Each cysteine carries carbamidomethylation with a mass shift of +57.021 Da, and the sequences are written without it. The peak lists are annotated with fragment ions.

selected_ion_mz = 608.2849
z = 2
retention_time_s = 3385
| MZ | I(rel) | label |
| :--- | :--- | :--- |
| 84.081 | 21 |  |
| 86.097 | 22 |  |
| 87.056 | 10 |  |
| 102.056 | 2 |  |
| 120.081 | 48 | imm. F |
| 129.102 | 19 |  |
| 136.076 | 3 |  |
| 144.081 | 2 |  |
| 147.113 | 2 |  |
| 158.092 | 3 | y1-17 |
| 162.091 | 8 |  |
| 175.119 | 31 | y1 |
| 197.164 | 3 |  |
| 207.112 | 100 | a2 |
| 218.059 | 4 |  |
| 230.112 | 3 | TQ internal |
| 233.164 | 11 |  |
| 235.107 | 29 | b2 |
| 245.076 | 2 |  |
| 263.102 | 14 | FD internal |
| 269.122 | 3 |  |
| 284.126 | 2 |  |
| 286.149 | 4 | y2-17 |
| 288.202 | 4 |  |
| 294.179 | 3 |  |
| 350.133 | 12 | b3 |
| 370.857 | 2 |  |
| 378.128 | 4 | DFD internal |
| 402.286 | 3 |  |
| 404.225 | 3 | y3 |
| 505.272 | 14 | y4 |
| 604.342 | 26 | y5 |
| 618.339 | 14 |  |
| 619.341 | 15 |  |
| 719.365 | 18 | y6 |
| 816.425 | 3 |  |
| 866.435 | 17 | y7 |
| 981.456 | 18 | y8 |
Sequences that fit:
1. SFDFDVTTQR (almost certain, 99%)
PTMs: none
Explained intensity: 68%
Bonds covered: 7 of 9
Precursor neutral mass: 1214.555 Da
Order not fixed by the main ion series: S1-F2, T8-Q9

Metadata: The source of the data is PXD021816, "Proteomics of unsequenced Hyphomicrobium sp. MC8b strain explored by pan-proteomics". The sample analysed here came from Hyphomicrobium sp. MC8b. Experimental condition: strain: MC8b; material: cells; medium: mineral minimal medium; time: exponential phase; genome: PRJEB40967. The digest was prepared with trypsin. Acquired on Q Exactive HF.